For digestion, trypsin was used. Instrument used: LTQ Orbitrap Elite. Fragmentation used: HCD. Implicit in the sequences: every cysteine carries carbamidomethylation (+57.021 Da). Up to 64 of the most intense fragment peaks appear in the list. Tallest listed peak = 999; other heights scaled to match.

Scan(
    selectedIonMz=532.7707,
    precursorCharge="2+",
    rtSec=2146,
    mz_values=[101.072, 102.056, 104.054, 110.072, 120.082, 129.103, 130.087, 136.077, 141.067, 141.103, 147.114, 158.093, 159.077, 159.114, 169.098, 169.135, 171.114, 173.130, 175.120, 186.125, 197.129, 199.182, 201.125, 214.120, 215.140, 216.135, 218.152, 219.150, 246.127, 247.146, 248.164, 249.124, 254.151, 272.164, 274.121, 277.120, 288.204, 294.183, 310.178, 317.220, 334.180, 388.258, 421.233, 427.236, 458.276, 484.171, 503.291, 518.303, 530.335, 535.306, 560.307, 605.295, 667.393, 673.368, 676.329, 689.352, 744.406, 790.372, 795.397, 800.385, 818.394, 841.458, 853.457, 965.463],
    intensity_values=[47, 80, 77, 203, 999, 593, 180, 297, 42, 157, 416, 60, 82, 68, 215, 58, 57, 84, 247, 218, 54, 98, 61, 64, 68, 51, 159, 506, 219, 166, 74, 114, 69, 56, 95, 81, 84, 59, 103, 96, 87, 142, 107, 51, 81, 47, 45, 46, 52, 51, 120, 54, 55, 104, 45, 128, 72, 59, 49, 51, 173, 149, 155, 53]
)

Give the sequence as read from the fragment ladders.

Neutral precursor mass: 1063.527 Da, from m/z 532.7707 at charge 2+.

With water plus a proton (19.018) as the starting point, the y ladder from the C-terminus reads:
y1 147.114: +128.096 = K
y2 218.152: +71.038 = A
y3 317.220: +99.068 = V
y4 388.258: +71.038 = A
y6 560.307: +172.049 = possibly D + G
y7 689.352: +129.045 = E
y8 818.394: +129.042 = E
y9 965.463: +147.069 = F
Intact peptide (MH+) less the final y ion: 99.07 = V

From these steps alone: VFEE<172.049>AVAK.

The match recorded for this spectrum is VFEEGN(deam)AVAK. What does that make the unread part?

172.049: GN(deam), 172.048 by calculation
The whole peptide comes to 1063.519 Da, against 1063.527 measured.

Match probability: 0.98
Peaks accounted for:
102.056 → imm(E)
120.082 → imm(F)
129.103 → y_1-H2O
130.087 → y_1-NH3
147.114 → y_1
201.125 → y_2-NH3
218.152 → y_2
219.150 → a_2
247.146 → b_2
317.220 → y_3
388.258 → y_4
560.307 → y_6
689.352 → y_7
800.385 → y_8-H2O
818.394 → y_8
965.463 → y_9